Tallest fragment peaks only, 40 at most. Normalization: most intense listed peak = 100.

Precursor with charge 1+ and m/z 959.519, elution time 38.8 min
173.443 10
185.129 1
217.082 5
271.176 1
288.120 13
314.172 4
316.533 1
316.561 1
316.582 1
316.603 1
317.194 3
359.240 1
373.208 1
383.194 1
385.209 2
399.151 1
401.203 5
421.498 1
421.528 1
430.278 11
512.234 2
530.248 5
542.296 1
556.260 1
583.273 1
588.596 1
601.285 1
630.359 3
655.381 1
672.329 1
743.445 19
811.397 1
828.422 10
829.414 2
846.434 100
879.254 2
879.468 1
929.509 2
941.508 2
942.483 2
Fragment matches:
- y3 +ARI, 359.240
- y4 +A, 430.278
- y7 +ALE, 743.445
- b2 +SE, 217.082
- b3 +A, 288.120
- b4 +L, 401.203
- b5 +E, 530.248
- b6 +A, 601.285
- b8 +AR, 828.422
- y5-NH3, 542.296
- y6-NH3, 655.381
- b4-H2O, 383.194
- b5-H2O, 512.234
- b6-H2O, 583.273
- b8-NH3, 811.397
- a4, 373.208
- precursor-H2O, 941.508
- precursor-NH3, 942.483
- int EAL, 314.172
- int ALEA, 385.209
Peptide call: SEALEAARI
Reliability: 99%
Runners-up: none
Mods: none | Bond coverage: 6 of 8 | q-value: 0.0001 | Precursor neutral mass: 958.512 Da | Order not fixed by the main ion series: S1-E2, A7-R8

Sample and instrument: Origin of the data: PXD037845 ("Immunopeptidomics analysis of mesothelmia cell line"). Source organism: Homo sapiens. The analysis was done without digesting the sample with a protease. The experiment used Orbitrap Fusion as its mass spectrometer.